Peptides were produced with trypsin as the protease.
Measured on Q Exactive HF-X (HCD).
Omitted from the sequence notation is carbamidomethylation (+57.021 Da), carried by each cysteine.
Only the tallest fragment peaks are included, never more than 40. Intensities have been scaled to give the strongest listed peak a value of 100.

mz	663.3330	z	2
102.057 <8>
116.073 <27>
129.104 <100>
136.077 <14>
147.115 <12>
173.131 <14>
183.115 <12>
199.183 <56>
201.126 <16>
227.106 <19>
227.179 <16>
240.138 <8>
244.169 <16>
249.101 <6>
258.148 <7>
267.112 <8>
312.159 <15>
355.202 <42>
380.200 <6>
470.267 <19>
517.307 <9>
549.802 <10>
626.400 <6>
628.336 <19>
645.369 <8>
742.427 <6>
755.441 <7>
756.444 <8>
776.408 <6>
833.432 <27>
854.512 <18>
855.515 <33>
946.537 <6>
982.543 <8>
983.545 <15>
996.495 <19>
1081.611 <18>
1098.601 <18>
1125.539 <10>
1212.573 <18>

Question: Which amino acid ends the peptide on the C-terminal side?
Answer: The residue is lysine (K).

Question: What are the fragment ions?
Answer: 102.057 [imm E]; 129.104 [y1-H2O]; 136.077 [imm Y]; 147.115 [y1]; 173.131 [a2]; 183.115 [b2-H2O]; 201.126 [b2]; 258.148 [y2-H2O]; 312.159 [b3-H2O]; 517.307 [y4]; 628.336 [y5-NH3]; 645.369 [y5]; 776.408 [y6]; 833.432 [y7]; 996.495 [y8]; 1125.539 [y9]; 1212.573 [y10]

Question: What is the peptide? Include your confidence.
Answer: ISEYGMQLQEK
Confidence in the match: very high, 99%

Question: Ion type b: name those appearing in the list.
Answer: b2.

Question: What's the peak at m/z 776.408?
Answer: mz=776.408; ion=y6; description=the last 6 residues (MQLQEK), charge 1+

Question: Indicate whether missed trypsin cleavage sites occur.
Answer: None.